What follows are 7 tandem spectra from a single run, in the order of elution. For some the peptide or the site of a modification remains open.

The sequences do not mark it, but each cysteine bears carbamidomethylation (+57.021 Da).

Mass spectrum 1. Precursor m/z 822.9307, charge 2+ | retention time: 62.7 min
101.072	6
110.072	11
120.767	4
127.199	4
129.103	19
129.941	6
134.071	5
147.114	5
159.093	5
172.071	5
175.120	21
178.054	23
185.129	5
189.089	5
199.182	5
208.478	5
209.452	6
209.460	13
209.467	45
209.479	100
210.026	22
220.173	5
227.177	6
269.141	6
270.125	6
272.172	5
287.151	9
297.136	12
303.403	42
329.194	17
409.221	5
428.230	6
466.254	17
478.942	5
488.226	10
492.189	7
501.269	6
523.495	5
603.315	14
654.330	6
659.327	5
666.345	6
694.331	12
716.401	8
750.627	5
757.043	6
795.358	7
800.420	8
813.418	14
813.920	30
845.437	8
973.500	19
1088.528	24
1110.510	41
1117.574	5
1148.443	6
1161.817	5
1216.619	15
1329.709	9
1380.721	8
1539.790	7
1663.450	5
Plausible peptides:
1) QWLKDQELHHGPR at M+1 | very strong
Assignments: precursor-NH3²⁺ (813.92); y9 (1088.53); y1 (175.12); y8 (973.50); y4 (466.25); y3 (329.19); y10 (1216.62); precursor-H2O²⁺ (813.42); y5 (603.32); b2-H2O (297.14); imm H (110.07); y11 (1329.71); a2 (287.15); y6 (716.40); y7 (845.44); a1 (101.07); b3 (428.23); b5-NH3 (654.33); imm W (159.09); y2 (272.17)

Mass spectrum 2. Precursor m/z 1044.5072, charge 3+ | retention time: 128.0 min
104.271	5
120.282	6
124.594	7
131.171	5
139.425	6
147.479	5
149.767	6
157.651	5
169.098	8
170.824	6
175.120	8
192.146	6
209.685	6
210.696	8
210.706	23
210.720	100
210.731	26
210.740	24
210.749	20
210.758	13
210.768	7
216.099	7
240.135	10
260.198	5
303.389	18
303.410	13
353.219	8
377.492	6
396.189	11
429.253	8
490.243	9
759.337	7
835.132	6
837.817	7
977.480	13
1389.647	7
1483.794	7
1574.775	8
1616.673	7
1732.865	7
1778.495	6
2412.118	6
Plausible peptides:
1) APALFFVSDNDPIGPPSSNQSVREDWER at M+1 | weak
Assignments: y17²⁺ (977.48); b3 (240.14); y3 (490.24); b2 (169.10); y1 (175.12); b4 (353.22); y24²⁺ (1389.65)

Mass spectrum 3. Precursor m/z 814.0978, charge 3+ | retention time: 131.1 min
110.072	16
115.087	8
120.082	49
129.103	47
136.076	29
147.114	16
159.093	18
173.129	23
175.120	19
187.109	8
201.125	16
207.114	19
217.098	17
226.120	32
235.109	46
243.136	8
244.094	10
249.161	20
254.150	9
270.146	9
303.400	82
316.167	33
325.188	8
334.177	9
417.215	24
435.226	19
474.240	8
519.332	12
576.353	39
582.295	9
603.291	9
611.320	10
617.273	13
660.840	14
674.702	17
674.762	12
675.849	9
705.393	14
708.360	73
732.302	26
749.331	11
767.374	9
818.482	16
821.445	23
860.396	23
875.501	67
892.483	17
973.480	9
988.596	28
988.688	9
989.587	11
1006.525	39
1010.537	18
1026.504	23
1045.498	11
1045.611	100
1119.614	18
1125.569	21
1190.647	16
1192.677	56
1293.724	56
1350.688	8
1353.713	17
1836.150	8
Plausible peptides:
1) MRDVDDKIIYALNALPTESFK at M+1 | very strong
Assignments: y6 (708.36); imm F (120.08); y1-H2O (129.10); y9 (1006.53); imm Y (136.08); b6 (732.30); y7 (821.45); b7 (860.40); y10 (1119.61); y18-NH3²⁺ (1010.54); y12 (1353.71); y8 (892.48); y1 (147.11); y11 (1190.65); b11²⁺ (660.84); b5 (617.27); b8 (973.48)

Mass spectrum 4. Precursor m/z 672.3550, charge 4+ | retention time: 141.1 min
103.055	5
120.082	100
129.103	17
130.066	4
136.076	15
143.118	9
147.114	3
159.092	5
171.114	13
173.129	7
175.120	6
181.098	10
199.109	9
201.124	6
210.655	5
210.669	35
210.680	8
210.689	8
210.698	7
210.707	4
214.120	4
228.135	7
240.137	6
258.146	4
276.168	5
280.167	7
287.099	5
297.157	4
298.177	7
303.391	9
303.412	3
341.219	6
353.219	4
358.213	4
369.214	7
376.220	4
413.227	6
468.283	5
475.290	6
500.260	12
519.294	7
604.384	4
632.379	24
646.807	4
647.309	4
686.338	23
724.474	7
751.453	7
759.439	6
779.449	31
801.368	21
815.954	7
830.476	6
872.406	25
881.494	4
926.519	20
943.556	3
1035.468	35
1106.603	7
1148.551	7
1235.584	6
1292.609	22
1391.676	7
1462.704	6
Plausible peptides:
1) KYGAVIFFPTVAVGSIYADWSHTR at M+1 | very strong
Taxon: Drosophila melanogaster
Assignments: imm F (120.08); y8 (1035.47); b7 (779.45); y7 (872.41); b6 (632.38); y5 (686.34); y11 (1292.61); y6 (801.37); b8 (926.52); imm Y (136.08); int AV (171.11); y4 (500.26); int PT-H2O (181.10); int PT (199.11); int AV-CO (143.12); int PTVA (369.21); b10-H2O (1106.60); y9 (1148.55); int PTV-H2O (280.17); b5 (519.29); y12 (1391.68); int PTV (298.18); int GAV (228.14); int TV-CO (173.13); a7 (751.45); int TV (201.12); y13 (1462.70); int GAVI (341.22); int GSI-H2O (240.14); y3 (413.23); y1 (175.12); y10 (1235.58); y2 (276.17); imm W (159.09); int PTVAV (468.28); y11²⁺ isotope (647.31); y11²⁺ (646.81); a6 (604.38); int GSI (258.15)

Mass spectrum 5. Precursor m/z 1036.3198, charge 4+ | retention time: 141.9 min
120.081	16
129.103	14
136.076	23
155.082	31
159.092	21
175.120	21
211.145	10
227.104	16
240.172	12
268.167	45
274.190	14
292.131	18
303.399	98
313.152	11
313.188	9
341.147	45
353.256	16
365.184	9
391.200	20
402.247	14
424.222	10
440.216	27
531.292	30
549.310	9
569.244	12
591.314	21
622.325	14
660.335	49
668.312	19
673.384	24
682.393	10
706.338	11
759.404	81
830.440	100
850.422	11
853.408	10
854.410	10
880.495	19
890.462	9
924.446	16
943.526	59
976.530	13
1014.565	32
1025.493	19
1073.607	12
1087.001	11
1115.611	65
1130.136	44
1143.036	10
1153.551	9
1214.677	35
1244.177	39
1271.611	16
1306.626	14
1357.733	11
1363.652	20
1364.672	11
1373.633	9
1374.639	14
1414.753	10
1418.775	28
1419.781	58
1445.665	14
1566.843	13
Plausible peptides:
1) QALQLQKPVVALESTIITHGMPMPENVVTALAVEEQVR at M+2 | strong
Taxon: Drosophila melanogaster
Assignments: y7 (830.44); y6 (759.40); y10 (1115.61); y8 (943.53); y5 (660.34); int PEN (341.15); b21²⁺ (1130.14); b23²⁺ (1244.18); y11 (1214.68); y9 (1014.57); y4 (531.29); int PENV (440.22); y1 (175.12); int PMPENV (668.31); int PE (227.10); y3 (402.25); y2 (274.19); int PMPEN (569.24); b6 (682.39); b4-NH3 (424.22); b3 (313.19); y10-H2O²⁺ (549.31)

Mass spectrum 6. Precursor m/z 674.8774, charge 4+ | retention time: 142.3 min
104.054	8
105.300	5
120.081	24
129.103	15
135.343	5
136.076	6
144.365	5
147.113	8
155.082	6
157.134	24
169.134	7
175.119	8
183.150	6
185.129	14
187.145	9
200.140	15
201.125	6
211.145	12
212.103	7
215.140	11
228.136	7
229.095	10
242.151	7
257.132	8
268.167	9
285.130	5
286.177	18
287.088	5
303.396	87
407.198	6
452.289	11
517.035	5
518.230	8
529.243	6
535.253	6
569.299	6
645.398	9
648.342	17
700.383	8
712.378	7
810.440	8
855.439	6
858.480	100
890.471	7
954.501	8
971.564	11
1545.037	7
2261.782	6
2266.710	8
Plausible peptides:
1) ALTIATEAGLTNGVINNALPLLQEMK at M+1 | moderate
2) ALTIATEAGLTN[Deamidated]GVINNALPLLQEMK | very weak
The 1 Da shift has two readings: isotope or deamidation.
Taxon: Drosophila melanogaster
Assignments under the best match: y7 (858.48); a2 (157.13); b3 (286.18); y5 (648.34); y1-H2O (129.10); int IN-CO (200.14); b2 (185.13); int LP (211.15); y8 (971.56); b5-H2O (452.29); int LT (215.14); int NN (229.10); b3-H2O (268.17); int LT-CO (187.15); imm M (104.05); b9-H2O (810.44); y4-NH3 (518.23); y1 (147.11); int IN (228.14); int LQ (242.15); y3 (407.20); y4 (535.25); int LP-CO (183.15)

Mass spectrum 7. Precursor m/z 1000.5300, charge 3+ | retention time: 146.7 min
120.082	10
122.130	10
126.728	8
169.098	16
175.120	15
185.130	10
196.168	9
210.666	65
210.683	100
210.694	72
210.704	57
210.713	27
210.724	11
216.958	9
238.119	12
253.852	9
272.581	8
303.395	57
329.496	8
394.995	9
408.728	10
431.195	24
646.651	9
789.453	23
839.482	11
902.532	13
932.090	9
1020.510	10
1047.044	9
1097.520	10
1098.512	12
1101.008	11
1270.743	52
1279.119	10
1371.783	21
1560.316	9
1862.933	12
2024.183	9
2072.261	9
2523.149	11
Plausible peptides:
1) IAAPGINCWNPAFDVTPASLITGIITER at M+2 | strong
Taxon: Drosophila melanogaster
Assignments: y12 (1270.74); y7 (789.45); y13 (1371.78); y1 (175.12); y8 (902.53); b10 (1097.52); b2 (185.13); imm F (120.08)

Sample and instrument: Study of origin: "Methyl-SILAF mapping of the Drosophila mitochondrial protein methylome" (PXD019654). Sample organism: Drosophila melanogaster. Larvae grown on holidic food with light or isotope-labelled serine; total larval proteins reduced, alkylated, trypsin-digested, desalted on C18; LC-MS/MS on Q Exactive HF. Digest: trypsin. Precursor fragmentation: HCD.